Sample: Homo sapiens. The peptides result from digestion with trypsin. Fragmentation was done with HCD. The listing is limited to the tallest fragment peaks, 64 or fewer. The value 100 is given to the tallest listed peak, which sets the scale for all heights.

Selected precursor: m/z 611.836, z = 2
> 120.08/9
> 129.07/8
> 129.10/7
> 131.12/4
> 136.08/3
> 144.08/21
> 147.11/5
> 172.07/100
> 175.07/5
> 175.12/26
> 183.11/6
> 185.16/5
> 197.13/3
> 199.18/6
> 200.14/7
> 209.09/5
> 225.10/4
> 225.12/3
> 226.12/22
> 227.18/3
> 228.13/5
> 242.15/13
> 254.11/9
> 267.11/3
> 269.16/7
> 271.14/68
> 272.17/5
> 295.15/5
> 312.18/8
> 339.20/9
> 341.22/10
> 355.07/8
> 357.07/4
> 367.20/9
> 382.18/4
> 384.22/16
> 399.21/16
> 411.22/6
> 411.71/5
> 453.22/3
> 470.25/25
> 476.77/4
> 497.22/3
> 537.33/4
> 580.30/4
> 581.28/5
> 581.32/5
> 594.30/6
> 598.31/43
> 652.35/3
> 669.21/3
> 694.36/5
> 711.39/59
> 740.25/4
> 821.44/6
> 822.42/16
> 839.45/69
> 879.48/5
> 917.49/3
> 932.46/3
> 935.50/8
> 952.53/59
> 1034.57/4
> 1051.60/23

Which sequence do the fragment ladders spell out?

The 2+ precursor at m/z 611.836 corresponds to a neutral mass of 1221.657 Da.

y ladder, read from the C-terminal end, beginning with water plus a proton (19.018):
y1 175.12: +156.10 = R
y2 312.18: +137.06 = H
y3 399.21: +87.03 = S
y4 470.25: +71.04 = A
y5 598.31: +128.06 = Q
y6 711.39: +113.08 = L/I
y7 839.45: +128.06 = Q
y8 952.53: +113.08 = L/I
y9 1051.60: +99.07 = V
Final y -> MH+: 171.06 = a gap (could be G + N, in either order)

b series, N-terminal end first, starting from the mass of a proton (1.007):
b 172.07: +171.06 = a gap (could be G + N, in either order)
b 271.14: +99.07 = V
b 384.22: +113.08 = L/I

These singly charged ions give only part of the sequence: {171.06}VLQLQASHR. L = Leu or Ile.

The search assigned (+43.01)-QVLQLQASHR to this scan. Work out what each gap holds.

(+43.01)-Q accounts for the 171.06 gap (calc. 171.064).
Calculated mass 1221.658 Da; observed 1221.657 Da.

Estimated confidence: 0.99
Interpreted peaks:
144.08	a1
172.07	b1
175.12	y1
225.10	int. SH
242.15	int. LQ
254.11	b2-NH3
271.14	b2
295.15	y2-NH3
312.18	y2
341.22	int. VLQ
367.20	b3-NH3
382.18	y3-NH3
384.22	b3
399.21	y3
411.22	y7-H2O^2
411.71	y7-NH3^2
453.22	y4-NH3
470.25	y4
476.77	y8^2
580.30	y5-H2O
581.28	y5-NH3
598.31	y5
694.36	y6-NH3
711.39	y6
821.44	y7-H2O
822.42	y7-NH3
839.45	y7
935.50	y8-NH3
952.53	y8
1034.57	y9-NH3
1051.60	y9